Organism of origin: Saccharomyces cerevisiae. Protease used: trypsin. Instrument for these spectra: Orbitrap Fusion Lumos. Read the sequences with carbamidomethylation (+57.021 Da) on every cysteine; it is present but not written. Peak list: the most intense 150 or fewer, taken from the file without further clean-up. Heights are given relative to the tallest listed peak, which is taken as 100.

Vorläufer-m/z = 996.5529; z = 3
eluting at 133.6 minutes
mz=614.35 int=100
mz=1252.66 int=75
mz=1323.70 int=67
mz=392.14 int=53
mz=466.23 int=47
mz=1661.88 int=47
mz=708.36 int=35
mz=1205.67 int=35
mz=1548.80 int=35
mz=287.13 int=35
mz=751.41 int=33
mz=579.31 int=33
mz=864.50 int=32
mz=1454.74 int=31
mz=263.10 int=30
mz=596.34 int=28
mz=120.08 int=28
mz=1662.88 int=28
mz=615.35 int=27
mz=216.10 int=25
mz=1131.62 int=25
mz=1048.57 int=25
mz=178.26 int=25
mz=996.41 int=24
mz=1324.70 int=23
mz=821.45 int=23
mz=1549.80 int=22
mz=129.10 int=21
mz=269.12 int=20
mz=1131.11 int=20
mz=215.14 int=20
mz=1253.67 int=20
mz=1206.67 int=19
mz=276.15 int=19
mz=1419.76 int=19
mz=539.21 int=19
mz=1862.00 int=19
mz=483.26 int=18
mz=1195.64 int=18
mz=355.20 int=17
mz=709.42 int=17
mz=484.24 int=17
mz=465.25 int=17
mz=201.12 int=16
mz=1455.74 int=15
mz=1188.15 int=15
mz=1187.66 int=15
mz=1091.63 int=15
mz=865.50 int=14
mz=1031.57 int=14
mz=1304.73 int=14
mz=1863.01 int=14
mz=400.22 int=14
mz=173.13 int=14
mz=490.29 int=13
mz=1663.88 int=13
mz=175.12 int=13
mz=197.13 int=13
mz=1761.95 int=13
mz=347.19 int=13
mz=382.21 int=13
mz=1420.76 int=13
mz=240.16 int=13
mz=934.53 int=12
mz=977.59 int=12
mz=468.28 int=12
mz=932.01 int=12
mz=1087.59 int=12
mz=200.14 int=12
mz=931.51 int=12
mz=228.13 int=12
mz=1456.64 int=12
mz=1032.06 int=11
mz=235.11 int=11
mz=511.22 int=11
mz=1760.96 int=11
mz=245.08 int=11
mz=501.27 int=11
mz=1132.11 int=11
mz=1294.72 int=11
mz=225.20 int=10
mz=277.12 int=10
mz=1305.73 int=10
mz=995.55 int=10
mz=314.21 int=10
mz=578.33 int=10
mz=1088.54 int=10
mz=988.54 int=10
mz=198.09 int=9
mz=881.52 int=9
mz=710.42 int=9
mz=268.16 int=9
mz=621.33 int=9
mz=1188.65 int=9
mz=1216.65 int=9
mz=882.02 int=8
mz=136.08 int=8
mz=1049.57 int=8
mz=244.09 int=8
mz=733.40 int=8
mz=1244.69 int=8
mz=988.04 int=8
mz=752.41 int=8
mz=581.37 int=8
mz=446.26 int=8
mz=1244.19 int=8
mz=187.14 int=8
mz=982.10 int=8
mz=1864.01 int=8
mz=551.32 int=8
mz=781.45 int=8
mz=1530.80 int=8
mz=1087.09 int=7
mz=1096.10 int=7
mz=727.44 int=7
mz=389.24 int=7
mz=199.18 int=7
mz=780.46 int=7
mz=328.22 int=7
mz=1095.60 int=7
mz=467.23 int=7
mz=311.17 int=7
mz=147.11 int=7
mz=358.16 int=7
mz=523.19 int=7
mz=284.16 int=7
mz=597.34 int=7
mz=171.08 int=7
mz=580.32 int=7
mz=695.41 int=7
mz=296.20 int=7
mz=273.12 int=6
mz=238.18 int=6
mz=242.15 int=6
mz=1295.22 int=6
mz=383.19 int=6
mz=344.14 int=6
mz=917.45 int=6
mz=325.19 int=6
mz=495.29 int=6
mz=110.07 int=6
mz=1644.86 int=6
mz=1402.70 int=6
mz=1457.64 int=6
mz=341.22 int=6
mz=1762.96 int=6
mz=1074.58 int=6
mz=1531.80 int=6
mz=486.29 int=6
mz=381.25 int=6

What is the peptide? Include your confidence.
QSALTLLAQSITVLEDVNNILHPAVAEK
Estimated probability: 99%

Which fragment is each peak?
110.07 imm. H; 129.10 y1-H2O; 147.11 y1; 173.13 internal SI-CO; 187.14 internal LT-CO; 197.13 internal LT-H2O; 198.09 b2-H2O; 200.14 internal NI-CO; 201.12 internal SI; 215.14 internal LT; 216.10 b2; 228.13 internal NI; 242.15 internal AVA; 245.08 internal ED; 268.16 internal PAV; 269.12 b3-H2O; 276.15 y2; 287.13 b3; 296.20 internal ITV-H2O; 314.21 internal ITV; 328.22 internal LTL; 341.22 internal NIL; 344.14 internal EDV; 347.19 y3; 358.16 internal LED; 382.21 b4-H2O; 383.19 b4-NH3; 400.22 b4; 446.26 y4; 483.26 b5-H2O; 484.24 b5-NH3; 501.27 b5; 596.34 b6-H2O; 614.35 b6; 615.35 b6+i; 709.42 b7-H2O; 710.42 b7-NH3; 727.44 b7; 733.40 y7-H2O; 751.41 y7; 752.41 y7+i; 780.46 b8-H2O; 781.45 b8-NH3; 864.50 y8; 865.50 y8+i; 931.51 y17(2+); 932.01 y17(2+)+i; 977.59 y9; 988.04 y18(2+); 988.54 y18(2+)+i; 1031.57 y19(2+); 1032.06 y19(2+)+i; 1074.58 y10-NH3; 1087.09 y20-NH3(2+); 1087.59 y20-NH3(2+)+i; 1091.63 y10; 1095.60 y20(2+); 1096.10 y20(2+)+i; 1131.11 y21(2+); 1131.62 y21(2+)+i; 1132.11 y21(2+)+2i; 1187.66 b22(2+); 1188.15 b22(2+)+i; 1188.65 b22(2+)+2i; 1205.67 y11; 1206.67 y11+i; 1244.19 y23(2+); 1244.69 y23(2+)+i; 1294.72 y24(2+); 1295.22 y24(2+)+i; 1304.73 y12; 1305.73 y12+i; 1419.76 y13; 1420.76 y13+i; 1530.80 y14-H2O; 1531.80 y14-H2O+i; 1548.80 y14; 1549.80 y14+i; 1644.86 y15-NH3; 1661.88 y15; 1662.88 y15+i; 1663.88 y15+2i; 1760.96 y16; 1761.95 y16+i; 1762.96 y16+2i; 1862.00 y17; 1863.01 y17+i; 1864.01 y17+2i